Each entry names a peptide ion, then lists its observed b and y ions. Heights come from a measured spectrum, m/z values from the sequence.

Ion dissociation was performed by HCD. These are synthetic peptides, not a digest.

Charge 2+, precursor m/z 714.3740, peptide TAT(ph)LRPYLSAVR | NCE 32
173.092 30 b2
175.119 360 y1
345.224 20 y3
432.257 20 y4
481.283 380 y8++
537.825 999 y9++
623.291 110 b5
805.457 729 y7

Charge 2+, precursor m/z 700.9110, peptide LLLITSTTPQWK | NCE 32
147.113 30 y1
227.175 999 b2
333.192 110 y2
340.259 480 b3
453.344 20 b4
461.251 20 y3
554.391 10 b5
558.303 579 y4
659.351 100 y5
760.399 110 y6
847.431 300 y7
948.479 869 y8
1061.563 350 y9
1174.647 240 y10
1287.731 20 y11

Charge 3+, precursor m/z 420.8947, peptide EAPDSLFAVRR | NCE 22
201.087 57 b2
381.243 29 y6++
424.759 200 y7++
482.272 314 y8++
530.799 999 y9++

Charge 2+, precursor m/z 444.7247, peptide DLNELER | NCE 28
175.119 90 y1
229.118 190 b2
304.162 110 y2
330.669 20 y5++
343.161 40 b3
387.211 10 y6++
417.246 200 y3
472.204 20 b4
546.288 230 y4
660.331 999 y5

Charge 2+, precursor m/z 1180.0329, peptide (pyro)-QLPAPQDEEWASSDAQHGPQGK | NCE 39
147.113 30 y1
204.134 130 y2
225.123 20 b2
322.176 519 b3
332.193 50 y3
393.213 130 b4
429.246 420 y4
486.267 999 y5
623.326 779 y6
751.385 70 y7
822.422 260 y8
937.449 100 y9
1024.481 150 y10
1111.513 300 y11
1182.550 280 y12
1368.629 140 y13
1497.672 80 y14
1626.714 40 y15
1741.741 40 y16

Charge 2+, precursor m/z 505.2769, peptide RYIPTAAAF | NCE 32
166.086 839 y1
237.123 320 y2
316.182 20 b5++
351.700 50 b6++
387.219 30 b7++
433.256 150 b3
577.298 20 y6
631.356 180 b5
702.393 949 b6
773.430 999 b7
844.468 480 b8